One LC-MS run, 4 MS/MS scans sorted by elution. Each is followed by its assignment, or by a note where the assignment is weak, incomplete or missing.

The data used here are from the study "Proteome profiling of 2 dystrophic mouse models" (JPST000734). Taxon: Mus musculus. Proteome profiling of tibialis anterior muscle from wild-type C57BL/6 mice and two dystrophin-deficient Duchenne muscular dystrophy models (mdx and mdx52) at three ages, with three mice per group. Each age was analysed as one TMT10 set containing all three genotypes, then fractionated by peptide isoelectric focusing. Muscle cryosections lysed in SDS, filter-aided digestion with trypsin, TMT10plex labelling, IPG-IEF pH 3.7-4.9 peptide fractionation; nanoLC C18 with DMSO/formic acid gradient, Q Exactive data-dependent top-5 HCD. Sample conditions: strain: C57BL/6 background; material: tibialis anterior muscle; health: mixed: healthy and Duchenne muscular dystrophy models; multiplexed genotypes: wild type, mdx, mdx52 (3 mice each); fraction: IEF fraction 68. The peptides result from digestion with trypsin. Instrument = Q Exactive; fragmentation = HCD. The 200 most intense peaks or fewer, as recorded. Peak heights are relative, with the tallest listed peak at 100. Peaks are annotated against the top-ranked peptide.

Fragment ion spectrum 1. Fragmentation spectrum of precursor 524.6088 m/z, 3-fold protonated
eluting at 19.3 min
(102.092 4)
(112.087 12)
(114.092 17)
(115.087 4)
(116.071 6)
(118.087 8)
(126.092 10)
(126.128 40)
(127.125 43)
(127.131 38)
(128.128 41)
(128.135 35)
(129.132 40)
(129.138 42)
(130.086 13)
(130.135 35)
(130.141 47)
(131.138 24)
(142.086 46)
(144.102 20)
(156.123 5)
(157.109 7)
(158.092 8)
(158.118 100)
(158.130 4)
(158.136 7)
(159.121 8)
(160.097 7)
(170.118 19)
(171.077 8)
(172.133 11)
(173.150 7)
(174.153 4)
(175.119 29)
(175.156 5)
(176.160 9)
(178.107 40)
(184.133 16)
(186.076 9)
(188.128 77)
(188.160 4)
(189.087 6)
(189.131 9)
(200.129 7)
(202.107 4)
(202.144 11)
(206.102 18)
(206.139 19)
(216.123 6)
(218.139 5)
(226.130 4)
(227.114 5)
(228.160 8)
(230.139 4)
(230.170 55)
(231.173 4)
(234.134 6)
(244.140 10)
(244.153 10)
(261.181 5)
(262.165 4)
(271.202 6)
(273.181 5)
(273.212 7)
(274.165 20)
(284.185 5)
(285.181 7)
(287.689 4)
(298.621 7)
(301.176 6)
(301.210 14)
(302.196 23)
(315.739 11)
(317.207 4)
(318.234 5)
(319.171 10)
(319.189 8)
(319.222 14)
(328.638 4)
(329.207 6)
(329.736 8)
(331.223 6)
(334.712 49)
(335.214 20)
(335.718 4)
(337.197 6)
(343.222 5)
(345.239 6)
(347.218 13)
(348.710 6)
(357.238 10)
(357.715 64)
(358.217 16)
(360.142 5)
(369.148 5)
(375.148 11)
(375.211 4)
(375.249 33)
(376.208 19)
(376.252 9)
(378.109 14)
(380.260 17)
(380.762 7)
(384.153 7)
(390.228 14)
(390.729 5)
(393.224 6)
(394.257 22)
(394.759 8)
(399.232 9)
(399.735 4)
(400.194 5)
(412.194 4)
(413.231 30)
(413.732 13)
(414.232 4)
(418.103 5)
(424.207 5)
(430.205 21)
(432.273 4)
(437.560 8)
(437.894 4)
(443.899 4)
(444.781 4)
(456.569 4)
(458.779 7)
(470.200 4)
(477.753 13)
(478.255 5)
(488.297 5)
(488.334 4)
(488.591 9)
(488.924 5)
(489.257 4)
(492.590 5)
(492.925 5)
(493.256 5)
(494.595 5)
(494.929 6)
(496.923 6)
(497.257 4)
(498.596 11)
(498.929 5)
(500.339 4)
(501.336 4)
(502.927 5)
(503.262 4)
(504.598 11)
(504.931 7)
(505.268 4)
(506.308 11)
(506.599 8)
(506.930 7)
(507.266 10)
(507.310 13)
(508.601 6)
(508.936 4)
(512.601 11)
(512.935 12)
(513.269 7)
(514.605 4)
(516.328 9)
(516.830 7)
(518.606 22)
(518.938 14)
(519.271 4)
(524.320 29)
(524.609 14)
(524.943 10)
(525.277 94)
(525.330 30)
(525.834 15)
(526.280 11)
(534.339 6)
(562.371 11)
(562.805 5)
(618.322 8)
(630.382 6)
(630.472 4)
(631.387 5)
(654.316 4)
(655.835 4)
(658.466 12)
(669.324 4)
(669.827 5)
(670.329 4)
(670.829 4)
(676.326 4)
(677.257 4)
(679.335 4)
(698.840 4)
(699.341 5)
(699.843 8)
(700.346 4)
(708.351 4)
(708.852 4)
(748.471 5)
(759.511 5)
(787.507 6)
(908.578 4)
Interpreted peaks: 112.087: immonium R-NH3 | 126.128: reporter ion | 127.125: reporter ion | 127.131: reporter ion | 128.128: reporter ion | 128.135: reporter ion | 129.132: reporter ion | 129.138: reporter ion | 130.135: reporter ion | 130.141: reporter ion | 131.138: reporter ion | 157.109: y1-H2O | 158.092: y1-NH3 | 175.119: y1 | 230.170: intact tag | 231.173: intact tag M+1 | 244.140: y2-H2O | 273.212: a1 | 301.210: b1 | 319.171: y3 | 329.736: b2^2 | 384.153: y7-H2O^2 | 394.257: b3^2 | 394.759: b3^2 M+1 | 430.205: y4-H2O | 477.753: b4^2 | 478.255: b4^2 M+1 | 518.606: precursor-H2O^3 | 518.938: precursor-H2O^3 M+1 | 519.271: precursor-H2O^3 M+2 | 524.609: precursor^3 | 524.943: precursor^3 M+1 | 562.805: b6^2 | 618.322: y6 | 630.472: a2 | 655.835: b8^2 | 658.466: b2 | 759.511: a3 | 787.507: b3
Sequence: (+229.16)-AK(+229.16)EELGEGSR plus a calcium ion in place of two protons (+37.947 Da), site not determined (35%)

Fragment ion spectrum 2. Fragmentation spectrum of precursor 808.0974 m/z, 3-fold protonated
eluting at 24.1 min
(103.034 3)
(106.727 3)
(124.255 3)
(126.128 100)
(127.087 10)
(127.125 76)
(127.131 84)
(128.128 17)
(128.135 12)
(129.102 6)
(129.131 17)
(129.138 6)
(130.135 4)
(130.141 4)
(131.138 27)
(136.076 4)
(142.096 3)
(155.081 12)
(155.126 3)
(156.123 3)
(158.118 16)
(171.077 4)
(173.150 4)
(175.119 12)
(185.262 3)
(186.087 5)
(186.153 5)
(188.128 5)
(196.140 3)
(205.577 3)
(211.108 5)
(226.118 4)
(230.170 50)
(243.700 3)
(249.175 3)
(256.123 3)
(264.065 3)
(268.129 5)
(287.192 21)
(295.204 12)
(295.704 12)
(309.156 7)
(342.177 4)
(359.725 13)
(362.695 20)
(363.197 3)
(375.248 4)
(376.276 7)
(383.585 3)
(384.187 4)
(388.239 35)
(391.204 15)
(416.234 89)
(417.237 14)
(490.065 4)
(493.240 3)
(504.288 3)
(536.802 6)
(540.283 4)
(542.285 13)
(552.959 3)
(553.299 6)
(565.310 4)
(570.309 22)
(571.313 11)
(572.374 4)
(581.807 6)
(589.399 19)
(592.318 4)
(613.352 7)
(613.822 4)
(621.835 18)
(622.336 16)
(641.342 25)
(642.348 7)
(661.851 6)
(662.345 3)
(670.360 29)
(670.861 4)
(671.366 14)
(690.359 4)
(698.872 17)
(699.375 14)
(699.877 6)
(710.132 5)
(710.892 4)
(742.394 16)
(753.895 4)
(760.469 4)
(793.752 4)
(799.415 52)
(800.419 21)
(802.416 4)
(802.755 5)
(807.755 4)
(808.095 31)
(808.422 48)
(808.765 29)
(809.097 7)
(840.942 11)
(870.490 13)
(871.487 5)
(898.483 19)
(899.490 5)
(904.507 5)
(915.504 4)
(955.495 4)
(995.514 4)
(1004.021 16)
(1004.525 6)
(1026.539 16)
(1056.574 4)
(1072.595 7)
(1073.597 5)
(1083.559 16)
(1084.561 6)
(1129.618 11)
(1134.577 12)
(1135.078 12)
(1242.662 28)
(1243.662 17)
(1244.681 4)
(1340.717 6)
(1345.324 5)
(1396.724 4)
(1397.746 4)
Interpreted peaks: 126.128: reporter ion | 127.087: int. PG-CO | 127.125: reporter ion | 127.131: reporter ion | 128.128: reporter ion | 128.135: reporter ion | 129.131: reporter ion | 129.138: reporter ion | 130.135: reporter ion | 130.141: reporter ion | 131.138: reporter ion | 155.081: int. PG | 171.077: int. P(+15.99)G | 175.119: y1 | 186.087: int. QG | 211.108: int. PP(+15.99) | 226.118: int. PGA | 230.170: intact tag | 268.129: int. GPP(+15.99) | 287.192: b1 | 295.204: y3^2 | 342.177: int. GVQG | 359.725: y4^2 | 384.187: int. PGATG | 388.239: a2 | 416.234: b2 | 417.237: b2 M+1 | 493.240: int. PP(+15.99)GPAG | 536.802: y8^2 | 565.310: y9^2 | 570.309: b4 | 571.313: b4 M+1 | 572.374: y3-NH3 | 589.399: y3 | 613.352: a5 | 621.835: y10^2 | 622.336: y10^2 M+1 | 641.342: b5 | 642.348: b5 M+1 | 661.851: y11-NH3^2 | 670.360: y11^2 | 670.861: y11^2 M+1 | 690.359: y12-NH3^2 | 698.872: y12^2 | 699.375: y12^2 M+1 | 699.877: y12^2 M+2 | 742.394: b6 | 753.895: y13-H2O^2 | 799.415: b7 | 800.419: b7 M+1 | 802.416: precursor-NH3^3 | 802.755: precursor-NH3^3 M+1 | 808.095: precursor^3 | 808.422: precursor^3 M+1 | 840.942: y15^2 | 870.490: a8 | 871.487: a8 M+1 | 898.483: b8 | 899.490: b8 M+1 | 904.507: y6 | 955.495: y18^2 | 995.514: y19-NH3^2 | 1004.021: y19^2 | 1004.525: y19^2 M+1 | 1026.539: b9 | 1072.595: y8 | 1073.597: y8 M+1 | 1083.559: b10 | 1084.561: b10 M+1 | 1129.618: y9 | 1242.662: y10 | 1243.662: y10 M+1 | 1396.724: y12
Sequence: (+229.16)-GEPGATGVQGPP(+15.99)GPAGEEGK(+229.16)R (90%)
Bonds covered: 17 of 20

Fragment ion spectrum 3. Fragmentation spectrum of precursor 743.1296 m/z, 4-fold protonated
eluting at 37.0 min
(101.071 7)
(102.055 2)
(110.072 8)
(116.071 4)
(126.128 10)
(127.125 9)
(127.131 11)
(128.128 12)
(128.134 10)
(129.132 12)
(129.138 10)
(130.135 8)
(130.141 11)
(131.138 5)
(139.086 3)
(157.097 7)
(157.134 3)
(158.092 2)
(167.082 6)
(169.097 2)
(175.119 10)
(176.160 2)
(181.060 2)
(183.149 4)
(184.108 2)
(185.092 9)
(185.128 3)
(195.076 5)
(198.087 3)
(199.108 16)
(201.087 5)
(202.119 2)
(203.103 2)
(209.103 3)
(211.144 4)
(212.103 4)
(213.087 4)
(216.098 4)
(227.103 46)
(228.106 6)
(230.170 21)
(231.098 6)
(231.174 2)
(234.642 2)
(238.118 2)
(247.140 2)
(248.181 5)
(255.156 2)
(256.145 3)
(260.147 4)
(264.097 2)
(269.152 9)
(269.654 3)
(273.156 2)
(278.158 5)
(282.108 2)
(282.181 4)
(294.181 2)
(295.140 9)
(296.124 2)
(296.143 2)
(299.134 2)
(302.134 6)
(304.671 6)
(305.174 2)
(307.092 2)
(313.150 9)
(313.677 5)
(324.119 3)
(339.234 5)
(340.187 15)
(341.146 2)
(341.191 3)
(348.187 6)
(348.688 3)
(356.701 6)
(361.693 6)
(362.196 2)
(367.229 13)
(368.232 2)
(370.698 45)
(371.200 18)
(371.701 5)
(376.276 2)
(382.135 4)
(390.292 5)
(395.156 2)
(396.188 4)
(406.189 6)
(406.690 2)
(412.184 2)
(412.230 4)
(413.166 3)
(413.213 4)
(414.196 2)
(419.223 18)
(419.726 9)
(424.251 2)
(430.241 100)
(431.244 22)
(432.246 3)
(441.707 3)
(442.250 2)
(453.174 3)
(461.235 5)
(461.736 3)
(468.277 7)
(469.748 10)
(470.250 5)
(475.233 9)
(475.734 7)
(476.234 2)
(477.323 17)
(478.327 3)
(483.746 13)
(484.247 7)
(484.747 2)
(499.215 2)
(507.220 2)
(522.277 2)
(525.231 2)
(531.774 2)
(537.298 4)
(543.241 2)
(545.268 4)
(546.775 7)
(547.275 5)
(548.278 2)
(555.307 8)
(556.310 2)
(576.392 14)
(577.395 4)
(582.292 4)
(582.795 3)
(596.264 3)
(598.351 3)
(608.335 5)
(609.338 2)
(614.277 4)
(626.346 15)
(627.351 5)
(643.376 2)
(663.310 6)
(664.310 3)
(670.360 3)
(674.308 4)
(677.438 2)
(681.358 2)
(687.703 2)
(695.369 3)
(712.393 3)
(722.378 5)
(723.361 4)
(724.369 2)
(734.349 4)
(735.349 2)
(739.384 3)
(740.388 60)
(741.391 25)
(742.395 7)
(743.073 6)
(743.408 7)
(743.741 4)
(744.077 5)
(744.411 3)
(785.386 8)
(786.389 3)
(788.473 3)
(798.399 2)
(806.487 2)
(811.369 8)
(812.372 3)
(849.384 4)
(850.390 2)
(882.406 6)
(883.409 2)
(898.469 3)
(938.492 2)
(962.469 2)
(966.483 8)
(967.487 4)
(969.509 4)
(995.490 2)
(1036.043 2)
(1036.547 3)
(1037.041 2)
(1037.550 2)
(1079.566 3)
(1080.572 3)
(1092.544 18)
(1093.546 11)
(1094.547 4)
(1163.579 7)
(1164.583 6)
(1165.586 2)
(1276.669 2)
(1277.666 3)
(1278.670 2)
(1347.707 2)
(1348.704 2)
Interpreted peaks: 101.071: immonium Q | 102.055: immonium E | 110.072: immonium H | 126.128: reporter ion | 127.125: reporter ion | 127.131: reporter ion | 128.128: reporter ion | 128.134: reporter ion | 129.132: reporter ion | 129.138: reporter ion | 130.135: reporter ion | 130.141: reporter ion | 131.138: reporter ion | 157.097: int. PS-CO | 157.134: int. AI-CO | 158.092: y1-NH3 | 167.082: int. PS-H2O | 169.097: int. AP | 175.119: y1 | 183.149: int. LP-CO | 184.108: int. NP-CO | 185.092: int. PS | 185.128: int. AI | 198.087: int. SQ-H2O | 199.108: int. PE-CO | 201.087: int. EA | 203.103: int. TE-CO | 209.103: int. AH | 211.144: int. LP | 212.103: int. NP | 213.087: int. DP | 216.098: int. SQ | 227.103: int. PE | 228.106: int. PE M+1 | 230.170: intact tag | 231.098: int. TE | 231.174: intact tag M+1 | 234.642: b2^2 | 269.152: b3-H2O^2 | 269.654: b3-H2O^2 M+1 | 278.158: b3^2 | 282.181: int. IAP | 295.140: int. PSQ-H2O | 296.143: int. PSQ-H2O M+1 | 302.134: int. TEA | 304.671: b4-H2O^2 | 305.174: b4-H2O^2 M+1 | 313.150: int. PSQ | 313.677: b4^2 | 339.234: a1 | 340.187: int. PEL | 341.146: int. NPE | 341.191: int. PEL M+1 | 361.693: b5-H2O^2 | 362.196: b5-H2O^2 M+1 | 367.229: b1 | 368.232: b1 M+1 | 370.698: b5^2 | 371.200: b5^2 M+1 | 371.701: b5^2 M+2 | 382.135: int. HED | 406.189: y7^2 | 406.690: y7^2 M+1 | 412.184: int. ANPE | 412.230: y4-H2O | 413.213: y4-NH3 | 414.196: int. PSQT | 419.223: b6^2 | 419.726: b6^2 M+1 | 430.241: y4 | 431.244: y4 M+1 | 432.246: y4 M+2 | 441.707: y8^2 | 453.174: int. AHED | 468.277: b2 | 475.233: b7-NH3^2 | 475.734: b7-NH3^2 M+1 | 476.234: b7-NH3^2 M+2 | 483.746: b7^2 | 484.247: b7^2 M+1 | 484.747: b7^2 M+2 | 531.774: b8-NH3^2 | 537.298: b3-H2O | 543.241: int. PSQTE | 545.268: y5 | 546.775: y10^2 | 547.275: y10^2 M+1 | 548.278: int. PLAHE | 555.307: b3 | 556.310: b3 M+1 | 582.292: y11^2 | 582.795: y11^2 M+1 | 598.351: a4 | 608.335: b4-H2O | 609.338: b4-H2O M+1 | 614.277: int. PSQTEA | 626.346: b4 | 627.351: b4 M+1 | 663.310: int. PLAHED | 664.310: int. PLAHED M+1 | 674.308: y6 | 712.393: a5 | 722.378: b5-H2O | 723.361: b5-NH3 | 724.369: b5-NH3 M+1 | 740.388: b5 | 741.391: b5 M+1 | 742.395: b5 M+2 | 811.369: y7 | 812.372: y7 M+1 | 882.406: y8 | 883.409: y8 M+1 | 938.492: a7 | 966.483: b7 | 967.487: b7 M+1 | 995.490: y9 | 1079.566: b8 | 1080.572: b8 M+1 | 1092.544: y10 | 1093.546: y10 M+1 | 1094.547: y10 M+2 | 1163.579: y11 | 1164.583: y11 M+1 | 1165.586: y11 M+2 | 1276.669: y12 | 1277.666: y12 M+1 | 1278.670: y12 M+2 | 1347.707: y13 | 1348.704: y13 M+1
Sequence: (+229.16)-HTSANPELPSQTEAIAPLAHEDPSAR as its M+1 isotope (98%)
Bonds covered: 19 of 25

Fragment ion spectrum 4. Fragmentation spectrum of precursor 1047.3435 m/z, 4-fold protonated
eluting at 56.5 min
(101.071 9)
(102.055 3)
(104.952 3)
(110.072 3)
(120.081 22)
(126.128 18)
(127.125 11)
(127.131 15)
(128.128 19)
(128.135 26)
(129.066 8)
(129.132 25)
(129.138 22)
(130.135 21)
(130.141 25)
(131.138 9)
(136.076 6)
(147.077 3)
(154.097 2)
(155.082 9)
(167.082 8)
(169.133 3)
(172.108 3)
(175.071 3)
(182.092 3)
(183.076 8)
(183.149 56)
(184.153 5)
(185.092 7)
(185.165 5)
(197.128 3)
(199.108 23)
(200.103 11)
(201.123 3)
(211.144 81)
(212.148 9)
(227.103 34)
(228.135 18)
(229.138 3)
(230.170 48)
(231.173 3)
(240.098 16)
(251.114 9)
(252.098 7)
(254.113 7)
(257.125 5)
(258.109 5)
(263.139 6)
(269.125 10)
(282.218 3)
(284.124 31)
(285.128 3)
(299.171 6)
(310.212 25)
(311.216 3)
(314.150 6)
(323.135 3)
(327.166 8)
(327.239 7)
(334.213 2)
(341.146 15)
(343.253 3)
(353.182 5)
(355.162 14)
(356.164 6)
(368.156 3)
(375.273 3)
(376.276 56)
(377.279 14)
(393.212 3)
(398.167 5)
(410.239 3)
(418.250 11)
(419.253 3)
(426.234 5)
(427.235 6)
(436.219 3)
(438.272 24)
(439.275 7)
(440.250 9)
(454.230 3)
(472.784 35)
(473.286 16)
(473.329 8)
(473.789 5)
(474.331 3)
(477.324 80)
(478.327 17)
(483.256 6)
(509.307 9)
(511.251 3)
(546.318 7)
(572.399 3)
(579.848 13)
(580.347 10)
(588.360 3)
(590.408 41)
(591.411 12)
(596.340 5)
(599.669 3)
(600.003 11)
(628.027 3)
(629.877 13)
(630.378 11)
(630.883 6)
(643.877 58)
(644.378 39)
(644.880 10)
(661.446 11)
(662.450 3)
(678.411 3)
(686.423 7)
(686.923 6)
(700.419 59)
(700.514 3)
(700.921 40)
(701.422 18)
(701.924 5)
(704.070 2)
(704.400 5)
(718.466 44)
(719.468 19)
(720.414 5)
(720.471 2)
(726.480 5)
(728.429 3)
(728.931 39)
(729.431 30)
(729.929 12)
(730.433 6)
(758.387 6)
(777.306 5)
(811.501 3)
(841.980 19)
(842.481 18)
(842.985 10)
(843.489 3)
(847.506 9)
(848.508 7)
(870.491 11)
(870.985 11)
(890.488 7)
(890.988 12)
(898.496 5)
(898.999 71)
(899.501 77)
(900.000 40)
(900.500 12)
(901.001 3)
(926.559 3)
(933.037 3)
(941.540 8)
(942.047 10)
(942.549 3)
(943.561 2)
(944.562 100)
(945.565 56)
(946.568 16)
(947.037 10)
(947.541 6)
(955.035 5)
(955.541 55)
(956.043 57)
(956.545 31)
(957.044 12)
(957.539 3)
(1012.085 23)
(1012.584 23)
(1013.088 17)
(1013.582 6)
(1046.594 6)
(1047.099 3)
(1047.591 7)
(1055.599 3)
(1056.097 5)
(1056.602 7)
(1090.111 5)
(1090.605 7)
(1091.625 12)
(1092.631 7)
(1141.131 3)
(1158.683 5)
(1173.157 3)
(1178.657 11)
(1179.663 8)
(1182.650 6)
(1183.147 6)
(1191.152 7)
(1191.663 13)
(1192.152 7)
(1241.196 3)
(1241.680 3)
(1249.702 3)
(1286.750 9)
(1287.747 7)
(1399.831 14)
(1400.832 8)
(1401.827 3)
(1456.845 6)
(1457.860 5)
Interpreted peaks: 101.071: immonium Q | 102.055: immonium E | 120.081: immonium F | 126.128: reporter ion | 127.125: reporter ion | 127.131: reporter ion | 128.128: reporter ion | 128.135: reporter ion | 129.066: int. GA | 129.132: reporter ion | 129.138: reporter ion | 130.135: reporter ion | 130.141: reporter ion | 131.138: reporter ion | 147.077: int. SS-CO | 155.082: int. GP | 169.133: int. VP-CO | 172.108: int. QA-CO | 175.071: int. SS | 183.149: int. PL-CO | 184.153: int. PL-CO M+1 | 197.128: int. VP | 199.108: int. PE-CO | 200.103: int. QA | 201.123: int. LS | 211.144: int. PL | 212.148: int. PL M+1 | 227.103: int. PE | 228.135: int. VQ | 229.138: int. VQ M+1 | 230.170: intact tag | 231.173: intact tag M+1 | 240.098: int. QE-H2O | 258.109: int. QE | 284.124: int. GPE | 285.128: int. GPE M+1 | 299.171: int. QIG | 310.212: int. VPL | 311.216: int. VPL M+1 | 341.146: int. GPEG | 343.253: b1 | 355.162: int. PEGA | 356.164: int. PEGA M+1 | 376.276: y1 | 377.279: y1 M+1 | 438.272: int. PLVQ | 439.275: int. PLVQ M+1 | 454.230: int. PEGGI | 472.784: y7^2 | 473.286: y7^2 M+1 | 473.789: y7^2 M+2 | 477.324: y2 | 478.327: y2 M+1 | 509.307: int. PLVQA | 546.318: y8^2 | 572.399: y3-H2O | 579.848: b6^2 | 580.347: b6^2 M+1 | 590.408: y3 | 591.411: y3 M+1 | 596.340: int. PLVQAS | 643.877: b7^2 | 644.378: b7^2 M+1 | 644.880: b7^2 M+2 | 661.446: y4 | 662.450: y4 M+1 | 700.419: b8^2 | 700.514: b2 | 700.921: b8^2 M+1 | 701.422: b8^2 M+2 | 701.924: b8^2 M+3 | 718.466: y5 | 719.468: y5 M+1 | 720.414: b9-NH3^2 | 720.471: y5 M+2 | 728.931: b9^2 | 729.431: b9^2 M+1 | 729.929: b9^2 M+2 | 730.433: b9^2 M+3 | 841.980: b11^2 | 842.481: b11^2 M+1 | 842.985: b11^2 M+2 | 843.489: b11^2 M+3 | 847.506: y6 | 848.508: y6 M+1 | 870.491: b12^2 | 870.985: b12^2 M+1 | 890.488: b13-NH3^2 | 890.988: b13-NH3^2 M+1 | 898.999: b13^2 | 899.501: b13^2 M+1 | 900.000: b13^2 M+2 | 900.500: b13^2 M+3 | 926.559: y7-H2O | 944.562: y7 | 945.565: y7 M+1 | 946.568: y7 M+2 | 955.541: b14^2 | 956.043: b14^2 M+1 | 956.545: b14^2 M+2 | 957.044: b14^2 M+3 | 1012.085: b15^2 | 1012.584: b15^2 M+1 | 1013.088: b15^2 M+2 | 1013.582: b15^2 M+3 | 1055.599: b16^2 | 1056.097: b16^2 M+1 | 1056.602: b16^2 M+2 | 1090.111: b17-H2O^2 | 1090.605: b17-H2O^2 M+1 | 1091.625: y8 | 1092.631: y8 M+1 | 1141.131: b18-NH3^2 | 1158.683: b6 | 1178.657: y9 | 1179.663: y9 M+1 | 1191.152: b19-H2O^2 | 1191.663: b19-H2O^2 M+1 | 1249.702: y10 | 1286.750: b7 | 1287.747: b7 M+1 | 1399.831: b8 | 1400.832: b8 M+1 | 1401.827: b8 M+2 | 1456.845: b9 | 1457.860: b9 M+1
Sequence: (+229.16)-IK(+229.16)QESNQIGPEGGILSSTTVPLVQASFPEGALTK(+229.16) as its M+2 isotope (98%)
Bonds covered: 22 of 33